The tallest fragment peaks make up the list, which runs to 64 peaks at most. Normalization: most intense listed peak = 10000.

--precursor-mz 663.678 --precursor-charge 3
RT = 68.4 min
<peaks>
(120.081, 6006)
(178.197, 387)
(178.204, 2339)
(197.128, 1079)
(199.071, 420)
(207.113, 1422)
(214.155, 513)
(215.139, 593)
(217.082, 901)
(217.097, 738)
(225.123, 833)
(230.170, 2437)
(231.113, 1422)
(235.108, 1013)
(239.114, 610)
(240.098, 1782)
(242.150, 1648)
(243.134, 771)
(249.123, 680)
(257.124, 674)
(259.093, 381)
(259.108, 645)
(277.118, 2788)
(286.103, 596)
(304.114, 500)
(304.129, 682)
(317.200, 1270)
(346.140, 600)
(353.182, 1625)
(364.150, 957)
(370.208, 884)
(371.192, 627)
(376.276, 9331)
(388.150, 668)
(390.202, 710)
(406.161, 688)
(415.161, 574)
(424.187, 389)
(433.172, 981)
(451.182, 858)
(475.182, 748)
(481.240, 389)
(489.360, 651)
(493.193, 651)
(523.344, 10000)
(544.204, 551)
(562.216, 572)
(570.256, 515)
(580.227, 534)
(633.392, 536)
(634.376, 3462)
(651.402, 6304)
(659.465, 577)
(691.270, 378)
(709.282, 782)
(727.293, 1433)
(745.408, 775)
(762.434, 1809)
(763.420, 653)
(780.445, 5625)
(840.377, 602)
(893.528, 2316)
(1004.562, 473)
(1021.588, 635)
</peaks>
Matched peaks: y2 at 523.344 | y1 at 376.276 | y3 at 651.402 | Imm-F at 120.081 | y4 at 780.445 | y3-NH3 at 634.376 | int EF at 277.118 | cleaved tag at 230.170 | y5 at 893.528 | y4-H2O at 762.434 | int LQ at 242.150 | int ELQ-H2O at 353.182 | b6 at 727.293 | a2 at 207.113 | b2 at 235.108 | b4-H2O at 433.172 | int SEF at 364.150 | int SE at 217.082 | int LQQ at 370.208 | b4 at 451.182 | int EL-H2O at 225.123 | b6-H2O at 709.282 | int EL at 243.134 | b2-H2O at 217.097 | int FEL at 390.202 | int EFE at 406.161 | b3-H2O at 304.129 | int EF-CO at 249.123 | int QQ at 257.124 | int EFE-H2O at 388.150 | y4-NH3 at 763.420 | int SEFE at 493.193 | int EF-H2O at 259.108 | y6 at 1021.588 | int ELQ at 371.192 | b7 at 840.377 | int SEF-H2O at 346.140 | int SSE-H2O at 286.103 | int EL-CO at 215.139 | y3-H2O at 633.392 | int LQ-CO at 214.155 | int SSE at 304.114 | y6-NH3 at 1004.562 | int SE-H2O at 199.071
Possible sequences:
#1 FSSEFELQQLEQFK[+229.1629], probability 0.98
Elemental formula: C89[13C]4H138N19[15N]O28
Calculated monoisotopic mass: 1988.0094 Da
Intensity explained: 83%
Bonds covered: 10 of 13
Protein match: Aminopeptidase N (Anpep, P97449)
Residues: 908-921
Species: Mus musculus
Residues the ladder does not order: F1-S2, S3-E4, F5-E6

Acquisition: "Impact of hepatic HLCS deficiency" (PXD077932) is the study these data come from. Sample origin: Mus musculus. Recorded for this sample: run type: fraction series; material: liver; genotype: Hlcs floxed; time: 24 h fasted; tmt mix: eGFP-injected control and iCre-injected Hlcs liver knockout; fraction: 14. Proteolysis was carried out with trypsin. Setup: Orbitrap Fusion Lumos, HCD.